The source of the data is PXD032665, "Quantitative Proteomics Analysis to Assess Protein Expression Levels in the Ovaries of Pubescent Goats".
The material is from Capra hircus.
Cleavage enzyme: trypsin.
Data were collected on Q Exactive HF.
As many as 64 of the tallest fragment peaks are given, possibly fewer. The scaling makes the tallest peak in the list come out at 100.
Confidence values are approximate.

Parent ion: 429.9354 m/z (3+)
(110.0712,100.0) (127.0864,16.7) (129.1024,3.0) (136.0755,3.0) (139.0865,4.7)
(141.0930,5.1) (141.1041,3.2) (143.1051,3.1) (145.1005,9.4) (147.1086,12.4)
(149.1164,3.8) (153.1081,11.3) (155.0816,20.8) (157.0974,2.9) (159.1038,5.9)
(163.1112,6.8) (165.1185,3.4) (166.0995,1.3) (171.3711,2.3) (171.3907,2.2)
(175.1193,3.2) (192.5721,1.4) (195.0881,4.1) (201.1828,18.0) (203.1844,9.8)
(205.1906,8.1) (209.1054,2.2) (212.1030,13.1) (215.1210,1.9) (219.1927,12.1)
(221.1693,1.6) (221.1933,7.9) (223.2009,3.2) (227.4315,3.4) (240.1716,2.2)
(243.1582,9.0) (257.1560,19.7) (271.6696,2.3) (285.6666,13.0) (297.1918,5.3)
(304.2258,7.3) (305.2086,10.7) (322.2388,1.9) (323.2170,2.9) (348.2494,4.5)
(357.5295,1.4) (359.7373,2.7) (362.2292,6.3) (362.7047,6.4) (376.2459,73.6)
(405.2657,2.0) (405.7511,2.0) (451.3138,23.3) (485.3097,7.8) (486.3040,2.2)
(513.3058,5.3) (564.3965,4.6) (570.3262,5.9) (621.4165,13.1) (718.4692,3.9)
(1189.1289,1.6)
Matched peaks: y1 = 451.3138, y2 = 564.3965, y3 = 621.4165, y4 = 718.4692, y4 2+ = 359.7373, b1 = 376.2459, b2 = 513.3058, b2 2+ = 257.1560, b3 = 570.3262, b3 2+ = 285.6666, b5 2+ = 362.7047, a1 = 348.2494, a2 = 485.3097, int(GP-CO) = 127.0864, int(GP) = 155.0816, int(GPG) = 212.1030, H immonium = 110.0712, cleaved tag = 305.2086
Possible peptides: {"[+304.2054]-AHGPGLK[+304.2054]": 0.99}
Chemical formula: C44[13C]14H98N16[15N]2O14 | Monoisotopic mass: 1286.7920 Da | Intensity explained: 62% | Bonds covered: 6 of 6 | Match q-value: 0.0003 | Neutral mass: 1286.784 Da | Residues the ladder does not order: none